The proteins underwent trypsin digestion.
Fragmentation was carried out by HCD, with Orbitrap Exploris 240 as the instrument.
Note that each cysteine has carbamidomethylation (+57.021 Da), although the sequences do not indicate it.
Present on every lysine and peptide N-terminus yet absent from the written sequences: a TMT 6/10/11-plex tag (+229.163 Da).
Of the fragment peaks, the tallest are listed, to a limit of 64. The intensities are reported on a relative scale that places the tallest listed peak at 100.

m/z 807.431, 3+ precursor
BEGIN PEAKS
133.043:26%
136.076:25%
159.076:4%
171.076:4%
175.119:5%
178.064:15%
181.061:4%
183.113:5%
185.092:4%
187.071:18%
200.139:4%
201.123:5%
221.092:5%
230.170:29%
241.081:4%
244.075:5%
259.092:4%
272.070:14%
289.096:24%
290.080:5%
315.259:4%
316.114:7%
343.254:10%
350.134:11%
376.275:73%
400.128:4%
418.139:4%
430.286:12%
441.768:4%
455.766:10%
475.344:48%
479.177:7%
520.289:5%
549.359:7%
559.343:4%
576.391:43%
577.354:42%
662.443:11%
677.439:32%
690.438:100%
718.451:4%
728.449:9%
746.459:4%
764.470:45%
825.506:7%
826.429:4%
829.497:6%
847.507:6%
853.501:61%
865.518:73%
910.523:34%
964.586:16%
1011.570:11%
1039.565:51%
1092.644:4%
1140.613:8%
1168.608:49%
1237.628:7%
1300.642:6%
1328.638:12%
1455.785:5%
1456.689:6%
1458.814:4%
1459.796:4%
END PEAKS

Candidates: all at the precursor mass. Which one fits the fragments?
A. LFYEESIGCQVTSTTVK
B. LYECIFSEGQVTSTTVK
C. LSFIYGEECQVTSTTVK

LSFIYGEECQVTSTTVK, choice C. The b and y ion matches total 12 for A, 11 for B and 18 for C.

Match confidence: very strong, 99%
Labelled peaks:
376.275 y_1
475.344 y_2
576.391 y_3
677.439 y_4
764.470 y_5
865.518 y_6
964.586 y_7
1092.644 y_8
343.254 b_1
430.286 b_2
577.354 b_3
690.438 b_4
853.501 b_5
910.523 b_6
1039.565 b_7
1168.608 b_8
1328.638 b_9
1456.689 b_10
746.459 y_5-H2O
847.507 y_6-H2O
559.343 b_3-H2O
315.259 a_1
549.359 a_3
662.443 a_4
825.506 a_5
1011.570 a_7
1140.613 a_8
1300.642 a_9
159.076 GE-CO internal
183.113 VT-H2O internal
187.071 GE internal
201.123 VT internal
221.092 YG internal
241.081 EE-H2O internal
259.092 EE internal
272.070 EC-H2O internal
289.096 CQ internal
290.080 EC internal
316.114 GEE internal
350.134 YGE internal
400.128 ECQ-H2O internal
418.139 ECQ internal
479.177 YGEE internal
133.043 Imm-C(cam)
136.076 Imm-Y
230.170 intact tag